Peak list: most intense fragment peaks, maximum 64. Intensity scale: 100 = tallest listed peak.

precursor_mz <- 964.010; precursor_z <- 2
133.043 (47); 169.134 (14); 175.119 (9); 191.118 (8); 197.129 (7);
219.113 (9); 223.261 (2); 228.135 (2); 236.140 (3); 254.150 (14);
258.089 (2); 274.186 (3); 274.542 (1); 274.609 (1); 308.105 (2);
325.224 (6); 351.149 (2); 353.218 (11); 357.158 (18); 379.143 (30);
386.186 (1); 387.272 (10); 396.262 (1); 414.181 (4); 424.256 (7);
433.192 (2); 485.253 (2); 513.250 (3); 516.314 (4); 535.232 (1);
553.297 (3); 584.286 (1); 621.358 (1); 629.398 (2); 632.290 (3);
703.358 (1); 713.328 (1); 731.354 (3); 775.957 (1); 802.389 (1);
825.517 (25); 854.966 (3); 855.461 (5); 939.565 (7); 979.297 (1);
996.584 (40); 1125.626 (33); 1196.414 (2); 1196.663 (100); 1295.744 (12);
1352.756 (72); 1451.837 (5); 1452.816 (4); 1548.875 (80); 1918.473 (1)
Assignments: 175.119 [y1], 274.186 [y2], 387.272 [y3], 516.314 [y4], 629.398 [y5], 825.517 [y7], 939.565 [y8], 996.584 [y9], 1125.626 [y10], 1196.663 [y11], 1295.744 [y12], 1352.756 [y13], 1548.875 [y15], 854.966 [y16²⁺], 219.113 [b2], 379.143 [b3], 632.290 [b6], 731.354 [b7], 802.389 [b8], 191.118 [a2], 351.149 [a3], 703.358 [a7], 169.134 [int PV-CO], 197.129 [int PV], 228.135 [int GVA], 254.150 [int PVG], 258.089 [int C[Carbamidomethyl]P], 308.105 [int FC[Carbamidomethyl]], 353.218 [int PVGV], 357.158 [int C[Carbamidomethyl]PV], 414.181 [int C[Carbamidomethyl]PVG], 424.256 [int NPVL], 553.297 [int PVGVAE], 133.043 [imm. C(cam)], 855.461 [y16²⁺ iso1]
Best hit: AFC[Carbamidomethyl]PVGVAEGNPVLELVR
Probability correct: 0.99
Chemical formula: C86H139N23O25S
Explained intensity: 93%
Backbone bonds with an ion: 14 of 17
Protein match: tyrosine--tRNA ligase (tyrS, A0A060HNQ5)
Species: Nitrososphaera viennensis
Precursor neutral mass: 1926.005 Da

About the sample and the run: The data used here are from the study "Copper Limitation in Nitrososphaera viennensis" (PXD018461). organism=Nitrososphaera viennensis EN76. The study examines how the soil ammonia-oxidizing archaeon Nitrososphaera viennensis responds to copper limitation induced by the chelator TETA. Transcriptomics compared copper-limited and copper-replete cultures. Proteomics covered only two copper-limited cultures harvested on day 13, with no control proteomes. Recorded for this sample: strain: EN76; material: cells; treatment: copper limitation (TETA chelator); time: 13 days; extract: TRIzol protein extract. The peptides result from digestion with trypsin. Recorded on Q Exactive Plus. Processing: isotope clusters collapsed and converted to charge 1; other peaks left as measured.